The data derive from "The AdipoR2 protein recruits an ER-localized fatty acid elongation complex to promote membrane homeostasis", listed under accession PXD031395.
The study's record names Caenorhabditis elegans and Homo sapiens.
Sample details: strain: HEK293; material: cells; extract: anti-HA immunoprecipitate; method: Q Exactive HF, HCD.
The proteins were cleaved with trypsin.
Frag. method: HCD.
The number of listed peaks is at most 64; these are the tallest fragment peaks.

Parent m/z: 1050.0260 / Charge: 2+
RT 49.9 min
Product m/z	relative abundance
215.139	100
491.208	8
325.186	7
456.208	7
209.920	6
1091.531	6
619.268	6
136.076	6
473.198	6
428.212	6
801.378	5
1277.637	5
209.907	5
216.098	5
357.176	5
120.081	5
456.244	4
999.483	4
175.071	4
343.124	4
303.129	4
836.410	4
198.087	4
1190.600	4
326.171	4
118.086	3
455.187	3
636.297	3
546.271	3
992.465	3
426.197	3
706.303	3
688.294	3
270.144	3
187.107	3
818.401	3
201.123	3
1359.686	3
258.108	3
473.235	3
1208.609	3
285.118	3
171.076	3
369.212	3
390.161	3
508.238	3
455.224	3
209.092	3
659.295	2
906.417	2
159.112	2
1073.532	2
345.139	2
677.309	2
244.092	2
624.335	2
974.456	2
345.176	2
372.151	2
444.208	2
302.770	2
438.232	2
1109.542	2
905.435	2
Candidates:
1) QSSGLYSLSSVVSVTSSSQPV (prob. 90%)
Chemical formula: C89H147N23O35
Precursor mass error: -2.6 ppm
Matched intensity: 68%
Bonds covered: 9 of 20
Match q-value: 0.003
Cleavage: one end was not made by the enzyme
Residues whose order the peaks leave open: Q1-S2, G4-L5, S7-L8, S9-V11, S13-Q19
Peak assignments:
y1: 118.086
imm Y: 136.076
internal SV-CO: 159.112
internal SS: 175.071
internal SV: 187.107
b2-H2O: 198.087
internal SL: 201.123
y2: 215.139
b2: 216.098
b3-H2O: 285.118
b3: 303.129
y3-H2O: 325.186
y3-NH3: 326.171
b4-NH3: 343.124
internal SSGL: 345.176
internal SSSQ: 390.161
b5-H2O: 455.224
b5-NH3: 456.208
b5: 473.235
b6-NH3: 619.268
b6: 636.297
b7-NH3: 706.303
b8-H2O: 818.401
b8: 836.410
b9-H2O: 905.435
b9-NH3: 906.417
b10-H2O: 992.465
b11-H2O: 1091.531
b11: 1109.542
b12-H2O: 1190.600
b12: 1208.609
b13-H2O: 1277.637
y14-NH3: 1359.686